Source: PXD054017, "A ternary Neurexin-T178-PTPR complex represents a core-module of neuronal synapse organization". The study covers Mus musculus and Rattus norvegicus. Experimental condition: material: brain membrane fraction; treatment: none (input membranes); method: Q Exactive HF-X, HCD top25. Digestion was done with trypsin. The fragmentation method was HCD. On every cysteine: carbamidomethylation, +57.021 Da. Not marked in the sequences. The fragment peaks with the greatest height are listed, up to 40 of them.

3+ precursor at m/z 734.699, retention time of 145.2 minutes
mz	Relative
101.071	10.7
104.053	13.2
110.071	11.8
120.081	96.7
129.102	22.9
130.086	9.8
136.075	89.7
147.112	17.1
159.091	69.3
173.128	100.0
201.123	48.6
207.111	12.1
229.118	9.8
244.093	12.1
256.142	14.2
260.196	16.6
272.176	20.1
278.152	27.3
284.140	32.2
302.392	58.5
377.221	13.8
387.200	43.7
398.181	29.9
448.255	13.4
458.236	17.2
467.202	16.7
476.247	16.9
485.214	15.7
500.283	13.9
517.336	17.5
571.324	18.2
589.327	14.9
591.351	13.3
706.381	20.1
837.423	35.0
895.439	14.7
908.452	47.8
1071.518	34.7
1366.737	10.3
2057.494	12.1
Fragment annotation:
147.112	y_1
278.152	y_2
377.221	y_3
591.351	y_5
706.381	y_6
837.423	y_7
908.452	y_8
1071.518	y_9
201.123	b_2
387.200	b_3
500.283	b_4
129.102	y_1-H2O
130.086	y_1-NH3
173.128	a_2
256.142	internal PW-CO
284.140	internal PW
398.181	internal PWN
485.214	internal PWNS
104.053	imm. M
120.081	imm. F
136.075	imm. Y
159.091	imm. W
Likeliest peptide: TVWLPWNSFYAMDTLVMK
Assignment confidence: 0.99
Modified residues: none; Monoisotopic mass: 2201.0690 Da; Matched intensity: 73%; Bond coverage: 11 of 17; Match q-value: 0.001; Observed mass: 2201.075 Da